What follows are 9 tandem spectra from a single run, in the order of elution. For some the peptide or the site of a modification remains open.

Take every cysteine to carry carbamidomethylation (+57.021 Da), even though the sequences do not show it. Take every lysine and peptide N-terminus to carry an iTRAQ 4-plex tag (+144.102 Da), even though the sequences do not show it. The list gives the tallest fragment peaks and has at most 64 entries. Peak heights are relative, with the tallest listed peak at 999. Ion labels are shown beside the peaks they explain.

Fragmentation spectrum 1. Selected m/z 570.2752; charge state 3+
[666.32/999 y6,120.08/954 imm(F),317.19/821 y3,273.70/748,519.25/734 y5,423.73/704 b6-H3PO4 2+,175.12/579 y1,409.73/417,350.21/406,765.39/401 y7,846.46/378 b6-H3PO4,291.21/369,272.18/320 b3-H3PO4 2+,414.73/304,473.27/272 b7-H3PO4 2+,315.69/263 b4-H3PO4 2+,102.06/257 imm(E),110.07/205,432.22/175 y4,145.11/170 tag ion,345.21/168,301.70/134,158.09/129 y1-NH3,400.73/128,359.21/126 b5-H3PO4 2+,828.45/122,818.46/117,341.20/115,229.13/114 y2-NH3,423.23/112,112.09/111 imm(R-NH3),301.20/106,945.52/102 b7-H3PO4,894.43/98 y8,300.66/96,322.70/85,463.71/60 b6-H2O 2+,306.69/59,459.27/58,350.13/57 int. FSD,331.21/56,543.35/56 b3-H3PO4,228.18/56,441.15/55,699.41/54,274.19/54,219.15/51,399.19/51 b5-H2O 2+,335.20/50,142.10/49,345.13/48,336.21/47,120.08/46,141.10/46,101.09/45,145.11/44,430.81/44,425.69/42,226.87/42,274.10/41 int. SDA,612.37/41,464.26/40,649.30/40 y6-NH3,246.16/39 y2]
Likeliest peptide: KGS(+79.97)SSEVFSDAAR, fairly high; KGSS(+79.97)SEVFSDAAR, very low
Monoisotopic mass: 1707.8073 Da; Explained intensity: 63%; Source protein: Rho GTPase-activating protein 21 (Arhgap21, Q6DFV3); Protein's organism: Mus musculus; Precursor neutral mass: 1707.804 Da

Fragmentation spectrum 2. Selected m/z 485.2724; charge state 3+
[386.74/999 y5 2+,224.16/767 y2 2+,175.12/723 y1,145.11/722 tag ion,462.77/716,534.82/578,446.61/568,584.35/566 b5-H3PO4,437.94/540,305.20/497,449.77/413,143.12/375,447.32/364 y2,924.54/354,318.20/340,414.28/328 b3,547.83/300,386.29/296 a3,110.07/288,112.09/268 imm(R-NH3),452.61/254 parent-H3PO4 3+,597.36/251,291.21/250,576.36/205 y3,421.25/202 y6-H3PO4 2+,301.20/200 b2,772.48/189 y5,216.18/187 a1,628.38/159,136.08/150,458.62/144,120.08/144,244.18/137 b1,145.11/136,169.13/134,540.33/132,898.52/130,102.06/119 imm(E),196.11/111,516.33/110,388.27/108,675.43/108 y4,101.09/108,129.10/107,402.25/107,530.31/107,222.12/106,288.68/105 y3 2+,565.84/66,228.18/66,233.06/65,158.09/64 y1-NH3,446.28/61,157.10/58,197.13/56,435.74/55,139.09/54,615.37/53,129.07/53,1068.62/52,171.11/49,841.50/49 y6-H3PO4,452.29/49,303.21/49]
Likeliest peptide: VGITS(+79.97)PVEKR, high
Monoisotopic mass: 1452.7945 Da; Explained intensity: 45%; Source protein: Histone-lysine N-methyltransferase 2D (Kmt2d, Q6PDK2); Protein's organism: Mus musculus; Precursor neutral mass: 1452.795 Da

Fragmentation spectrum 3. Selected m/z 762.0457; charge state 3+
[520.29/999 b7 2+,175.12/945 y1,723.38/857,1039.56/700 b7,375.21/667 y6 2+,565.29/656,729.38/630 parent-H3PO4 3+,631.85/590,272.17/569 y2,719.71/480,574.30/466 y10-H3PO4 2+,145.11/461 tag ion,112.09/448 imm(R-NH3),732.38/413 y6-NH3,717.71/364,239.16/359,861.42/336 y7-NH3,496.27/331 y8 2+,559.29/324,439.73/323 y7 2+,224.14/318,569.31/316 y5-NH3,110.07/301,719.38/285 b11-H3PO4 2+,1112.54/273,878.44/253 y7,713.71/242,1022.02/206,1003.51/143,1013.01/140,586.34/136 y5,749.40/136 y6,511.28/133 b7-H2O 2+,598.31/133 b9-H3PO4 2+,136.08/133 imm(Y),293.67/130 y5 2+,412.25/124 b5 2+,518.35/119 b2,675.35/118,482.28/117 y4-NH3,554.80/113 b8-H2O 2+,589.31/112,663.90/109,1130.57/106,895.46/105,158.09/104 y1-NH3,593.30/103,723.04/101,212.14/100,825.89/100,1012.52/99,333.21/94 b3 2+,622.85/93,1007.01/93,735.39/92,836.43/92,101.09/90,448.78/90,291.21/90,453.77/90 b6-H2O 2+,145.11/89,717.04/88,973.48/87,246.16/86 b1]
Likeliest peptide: TKFTGTDSS(+79.97)IEYSARPR, low; TKFTGTDS(+79.97)SIEYSARPR, very low
Source protein: Sorting nexin-16 (Snx16, Q8C080); Protein's organism: Mus musculus; Precursor neutral mass: 2283.115 Da

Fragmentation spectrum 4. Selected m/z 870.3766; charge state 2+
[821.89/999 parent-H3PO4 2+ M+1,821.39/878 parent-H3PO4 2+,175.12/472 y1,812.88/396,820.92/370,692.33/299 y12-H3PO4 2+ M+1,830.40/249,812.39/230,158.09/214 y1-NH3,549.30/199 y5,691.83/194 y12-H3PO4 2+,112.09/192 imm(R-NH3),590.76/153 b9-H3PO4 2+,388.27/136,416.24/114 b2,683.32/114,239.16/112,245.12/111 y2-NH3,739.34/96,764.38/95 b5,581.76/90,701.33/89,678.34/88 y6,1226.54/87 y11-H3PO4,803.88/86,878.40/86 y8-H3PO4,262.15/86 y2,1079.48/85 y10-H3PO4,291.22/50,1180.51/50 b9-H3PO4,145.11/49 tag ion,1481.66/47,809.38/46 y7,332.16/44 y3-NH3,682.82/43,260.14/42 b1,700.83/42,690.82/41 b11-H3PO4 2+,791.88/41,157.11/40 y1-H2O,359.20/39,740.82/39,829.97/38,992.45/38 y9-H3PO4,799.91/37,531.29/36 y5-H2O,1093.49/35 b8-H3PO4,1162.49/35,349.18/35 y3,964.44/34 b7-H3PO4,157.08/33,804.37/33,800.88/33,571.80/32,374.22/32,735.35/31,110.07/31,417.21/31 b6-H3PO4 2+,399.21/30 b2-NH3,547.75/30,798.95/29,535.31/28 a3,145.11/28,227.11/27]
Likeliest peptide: DRFSNS(+79.97)MESLSSR, high
Monoisotopic mass: 1738.7467 Da; Explained intensity: 64%; Source protein: Inactive tyrosine-protein kinase PEAK1 (Peak1, Q69Z38); Protein's organism: Mus musculus; Precursor neutral mass: 1738.739 Da

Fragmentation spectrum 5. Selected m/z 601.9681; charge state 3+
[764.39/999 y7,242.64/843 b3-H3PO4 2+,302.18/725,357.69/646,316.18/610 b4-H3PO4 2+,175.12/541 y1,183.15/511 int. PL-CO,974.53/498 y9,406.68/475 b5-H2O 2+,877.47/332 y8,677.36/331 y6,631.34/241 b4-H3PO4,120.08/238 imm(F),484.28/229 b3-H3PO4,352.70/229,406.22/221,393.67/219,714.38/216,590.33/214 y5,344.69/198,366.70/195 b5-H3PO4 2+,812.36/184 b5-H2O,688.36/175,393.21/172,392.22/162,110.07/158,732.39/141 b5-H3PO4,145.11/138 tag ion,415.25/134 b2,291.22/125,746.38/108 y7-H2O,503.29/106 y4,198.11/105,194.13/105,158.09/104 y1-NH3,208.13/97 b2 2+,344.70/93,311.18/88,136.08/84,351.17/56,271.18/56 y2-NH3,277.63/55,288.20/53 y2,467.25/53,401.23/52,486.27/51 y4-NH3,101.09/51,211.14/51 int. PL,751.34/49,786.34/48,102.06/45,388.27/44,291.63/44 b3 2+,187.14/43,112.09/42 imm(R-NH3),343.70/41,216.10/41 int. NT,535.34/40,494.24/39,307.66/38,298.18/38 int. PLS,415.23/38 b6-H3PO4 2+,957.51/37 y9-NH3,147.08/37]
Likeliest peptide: RNS(+79.97)FTPLSSSNTIR, high
Monoisotopic mass: 1802.8798 Da; Explained intensity: 64%; Source protein: 6-phosphofructo-2-kinase/fructose-2,6-bisphosphatase 2 (Pfkfb2, P70265); Protein's organism: Mus musculus; Precursor neutral mass: 1802.882 Da

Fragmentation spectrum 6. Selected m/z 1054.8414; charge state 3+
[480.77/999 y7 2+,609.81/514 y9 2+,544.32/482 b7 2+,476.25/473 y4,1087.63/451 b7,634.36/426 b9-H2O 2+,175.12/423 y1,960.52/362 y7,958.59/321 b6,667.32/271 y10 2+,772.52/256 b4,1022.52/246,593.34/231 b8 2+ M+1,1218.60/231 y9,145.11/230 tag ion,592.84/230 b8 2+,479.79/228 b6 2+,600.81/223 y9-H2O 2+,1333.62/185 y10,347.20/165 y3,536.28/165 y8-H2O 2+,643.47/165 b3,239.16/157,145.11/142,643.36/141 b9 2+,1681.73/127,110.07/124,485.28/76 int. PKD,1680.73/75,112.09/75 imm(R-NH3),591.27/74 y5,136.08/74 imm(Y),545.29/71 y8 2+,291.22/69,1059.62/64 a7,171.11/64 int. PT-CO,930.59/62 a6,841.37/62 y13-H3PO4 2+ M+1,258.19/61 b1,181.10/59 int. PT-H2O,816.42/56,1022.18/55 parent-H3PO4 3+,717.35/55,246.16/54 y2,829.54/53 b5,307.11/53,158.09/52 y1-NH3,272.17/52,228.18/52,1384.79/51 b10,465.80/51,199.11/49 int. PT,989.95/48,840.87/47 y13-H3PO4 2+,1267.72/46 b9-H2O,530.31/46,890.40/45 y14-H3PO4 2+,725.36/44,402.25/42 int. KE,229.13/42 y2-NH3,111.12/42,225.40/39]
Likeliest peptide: LLKEGEEPTVYS(+79.97)DDEEPKDETAR, fairly high
Monoisotopic mass: 3161.5019 Da; Explained intensity: 85%; Source protein: Membrane-associated progesterone receptor component 1 (Pgrmc1, O55022); Protein's organism: Mus musculus; Precursor neutral mass: 3161.502 Da

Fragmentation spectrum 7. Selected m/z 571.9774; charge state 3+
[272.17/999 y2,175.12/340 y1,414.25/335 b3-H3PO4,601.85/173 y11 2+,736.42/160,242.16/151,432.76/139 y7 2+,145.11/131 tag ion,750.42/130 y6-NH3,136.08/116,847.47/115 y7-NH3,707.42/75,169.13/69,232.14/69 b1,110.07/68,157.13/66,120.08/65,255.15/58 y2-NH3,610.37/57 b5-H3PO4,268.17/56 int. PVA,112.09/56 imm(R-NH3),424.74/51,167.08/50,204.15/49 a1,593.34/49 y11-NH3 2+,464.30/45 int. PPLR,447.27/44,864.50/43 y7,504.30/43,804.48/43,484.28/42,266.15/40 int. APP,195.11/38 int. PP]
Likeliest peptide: SLS(+79.97)PVAAPPLREPR, fairly high
Monoisotopic mass: 1712.9097 Da; Explained intensity: 74%; Source protein: Putative RNA-binding protein 15B (Rbm15b, Q6PHZ5); Protein's organism: Mus musculus; Precursor neutral mass: 1712.910 Da

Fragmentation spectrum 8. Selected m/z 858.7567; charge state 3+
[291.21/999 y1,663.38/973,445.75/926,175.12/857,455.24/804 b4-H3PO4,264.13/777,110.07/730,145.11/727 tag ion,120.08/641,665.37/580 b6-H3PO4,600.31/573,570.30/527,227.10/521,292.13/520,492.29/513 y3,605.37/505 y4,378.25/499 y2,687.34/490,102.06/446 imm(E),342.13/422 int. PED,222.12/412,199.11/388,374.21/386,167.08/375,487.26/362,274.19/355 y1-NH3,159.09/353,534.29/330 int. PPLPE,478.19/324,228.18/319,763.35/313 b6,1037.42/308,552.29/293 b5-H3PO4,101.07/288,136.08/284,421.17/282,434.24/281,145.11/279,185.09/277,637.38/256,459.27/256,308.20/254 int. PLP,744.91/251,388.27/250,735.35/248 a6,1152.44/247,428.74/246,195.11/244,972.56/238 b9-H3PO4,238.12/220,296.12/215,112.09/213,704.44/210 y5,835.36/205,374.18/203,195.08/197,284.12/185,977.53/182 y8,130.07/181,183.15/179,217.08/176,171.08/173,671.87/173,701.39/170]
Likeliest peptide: SPGS(+79.97)PLPPLPEDGEGSEVINSK, fairly high; S(+79.97)PGSPLPPLPEDGEGSEVINSK, very low
Monoisotopic mass: 2573.2506 Da; Explained intensity: 32%; Source protein: Protein lin-37 homolog (Lin37, Q9D8N6); Protein's organism: Mus musculus; Precursor neutral mass: 2573.248 Da

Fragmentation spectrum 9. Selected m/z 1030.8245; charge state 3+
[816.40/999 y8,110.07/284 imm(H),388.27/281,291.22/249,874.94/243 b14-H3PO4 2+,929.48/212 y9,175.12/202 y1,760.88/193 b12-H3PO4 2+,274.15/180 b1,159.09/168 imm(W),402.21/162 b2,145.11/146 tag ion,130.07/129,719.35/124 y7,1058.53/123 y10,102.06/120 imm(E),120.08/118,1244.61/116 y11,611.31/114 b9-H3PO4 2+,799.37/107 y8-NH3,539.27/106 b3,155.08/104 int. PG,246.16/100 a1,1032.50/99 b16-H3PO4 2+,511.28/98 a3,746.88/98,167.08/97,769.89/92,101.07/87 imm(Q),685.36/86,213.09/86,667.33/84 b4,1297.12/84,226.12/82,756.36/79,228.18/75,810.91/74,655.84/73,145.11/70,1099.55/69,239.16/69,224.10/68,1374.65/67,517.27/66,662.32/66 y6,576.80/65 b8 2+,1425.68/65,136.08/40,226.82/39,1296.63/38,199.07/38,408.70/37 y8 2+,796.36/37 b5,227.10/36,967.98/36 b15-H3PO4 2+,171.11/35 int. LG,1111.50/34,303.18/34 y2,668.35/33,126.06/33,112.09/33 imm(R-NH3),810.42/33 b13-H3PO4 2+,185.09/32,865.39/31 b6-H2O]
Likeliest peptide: EQHQESLRS(+79.97)LGEVEWELPGSGSQQR, fairly high; EQHQES(+79.97)LRSLGEVEWELPGSGSQQR, very low
Monoisotopic mass: 3089.4326 Da; Explained intensity: 65%; Source protein: Nestin (Nes, Q6P5H2); Protein's organism: Mus musculus; Precursor neutral mass: 3089.452 Da

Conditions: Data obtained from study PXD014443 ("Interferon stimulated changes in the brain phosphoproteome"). The sample was prepared from Mus musculus. Digested with trypsin. Measured on Q Exactive.